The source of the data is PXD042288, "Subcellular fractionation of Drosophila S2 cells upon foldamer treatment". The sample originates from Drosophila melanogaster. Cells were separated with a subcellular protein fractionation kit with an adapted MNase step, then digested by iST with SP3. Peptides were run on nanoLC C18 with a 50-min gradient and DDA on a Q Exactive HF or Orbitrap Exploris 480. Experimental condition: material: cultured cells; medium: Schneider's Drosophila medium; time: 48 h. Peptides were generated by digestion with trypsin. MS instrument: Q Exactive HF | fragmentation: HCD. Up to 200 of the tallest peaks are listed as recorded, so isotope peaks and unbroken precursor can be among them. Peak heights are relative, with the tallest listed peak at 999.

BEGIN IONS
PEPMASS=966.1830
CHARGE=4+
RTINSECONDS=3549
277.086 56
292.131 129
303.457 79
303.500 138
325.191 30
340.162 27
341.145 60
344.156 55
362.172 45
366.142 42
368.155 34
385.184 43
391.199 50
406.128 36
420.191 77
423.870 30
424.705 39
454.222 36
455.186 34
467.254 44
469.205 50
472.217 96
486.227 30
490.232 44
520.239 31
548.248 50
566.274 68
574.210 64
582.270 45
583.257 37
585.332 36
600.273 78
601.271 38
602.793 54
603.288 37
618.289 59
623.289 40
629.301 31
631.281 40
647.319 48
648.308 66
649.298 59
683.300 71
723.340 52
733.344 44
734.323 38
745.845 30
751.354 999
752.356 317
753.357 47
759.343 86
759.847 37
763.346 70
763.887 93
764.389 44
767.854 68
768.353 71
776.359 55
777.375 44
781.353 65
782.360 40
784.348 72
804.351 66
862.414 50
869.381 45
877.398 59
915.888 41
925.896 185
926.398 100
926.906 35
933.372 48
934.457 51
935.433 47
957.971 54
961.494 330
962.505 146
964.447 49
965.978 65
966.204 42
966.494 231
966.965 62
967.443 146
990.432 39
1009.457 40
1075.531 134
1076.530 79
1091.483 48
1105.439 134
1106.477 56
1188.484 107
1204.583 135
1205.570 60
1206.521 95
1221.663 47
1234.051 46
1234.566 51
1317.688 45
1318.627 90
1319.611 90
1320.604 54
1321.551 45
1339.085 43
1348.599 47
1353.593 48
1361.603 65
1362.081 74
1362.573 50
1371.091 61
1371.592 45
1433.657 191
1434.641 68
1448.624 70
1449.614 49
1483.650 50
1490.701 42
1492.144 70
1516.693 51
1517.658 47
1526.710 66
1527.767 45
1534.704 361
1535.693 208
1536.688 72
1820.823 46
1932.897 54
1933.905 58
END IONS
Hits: {"FRFDGQPINENDTPTSLEM[Oxidation]EEGDTIEVYQQQTGG": "almost certain"}
Elemental formula: C163H245N43O64S
Calculated mass: 3860.6959 Da
Bond coverage: 17 of 33
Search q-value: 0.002
Species: Drosophila melanogaster
Specificity: one end was not made by the enzyme
Stretches of unproven order: F1-D4, P14-L17, E18-E21, G22-I25, E26-V27, Q31-G34
Annotated peaks: 362.172 = y4 | 490.232 = y5 | 618.289 = y6 | 781.353 = y7 | 1009.457 = y9 | 566.274 = b4 | 623.289 = b5 | 751.354 = b6 | 424.705 = b7^2 | 961.494 = b8 | 1075.531 = b9 | 1204.583 = b10 | 602.793 = b10^2 | 1318.627 = b11 | 1433.657 = b12 | 1534.704 = b13 | 767.854 = b13^2 | 1932.897 = b17 | 1234.051 = b21^2 | 344.156 = y4-H2O | 472.217 = y5-H2O | 600.273 = y6-H2O | 763.346 = y7-H2O | 862.414 = y8-H2O | 1205.570 = y11-H2O | 733.344 = b6-H2O | 734.323 = b6-NH3 | 1516.693 = b13-H2O | 1517.658 = b13-NH3 | 759.343 = b13-NH3^2 | 957.971 = b17-H2O^2 | 1361.603 = b24-H2O^2 | 1362.081 = b24-NH3^2 | 277.086 = EM[Oxidation] internal | 292.131 = YQ internal | 325.191 = PIN internal | 385.184 = QQQ internal | 391.199 = VYQ internal | 406.128 = EM[Oxidation]E internal | 420.191 = YQQ internal | 548.248 = YQQQ internal | 683.300 = PINEND internal | 601.271 = y6-H2O M+1 | 752.356 = b6 M+1 | 753.357 = b6 M+2 | 759.847 = b13-NH3^2 M+1 | 768.353 = b13^2 M+1 | 782.360 = y7 M+1 | 962.505 = b8 M+1 | 1076.530 = b9 M+1 | 1362.573 = b24-NH3^2 M+1 | 1933.905 = b17 M+1